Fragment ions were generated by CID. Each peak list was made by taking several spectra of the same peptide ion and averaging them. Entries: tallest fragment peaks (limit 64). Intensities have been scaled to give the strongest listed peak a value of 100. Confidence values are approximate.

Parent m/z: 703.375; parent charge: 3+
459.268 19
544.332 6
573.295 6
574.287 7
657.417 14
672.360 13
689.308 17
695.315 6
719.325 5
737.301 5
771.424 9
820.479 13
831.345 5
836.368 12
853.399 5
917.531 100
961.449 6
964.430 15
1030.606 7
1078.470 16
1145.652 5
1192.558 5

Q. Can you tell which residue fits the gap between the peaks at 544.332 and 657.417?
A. Subtraction gives 113.085, which matches the residue mass of leucine or isoleucine (L/I) (113.084).

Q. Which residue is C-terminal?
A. Lysine, K.

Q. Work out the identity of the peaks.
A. 544.332: y5, 657.417: y6 +L, 820.479: y7 +Y, 917.531: y8 +P, 459.268: y8^2, 1030.606: y9 +L, 574.287: b5, 689.308: b6 +D, 836.368: b7 +F, 964.430: b8 +Q, 1078.470: b9 +N, 573.295: int(PYLQA), 672.360: int(PYLQAV)

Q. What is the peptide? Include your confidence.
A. VMLETDFQNLPYLQAVVK
Confidence: very strong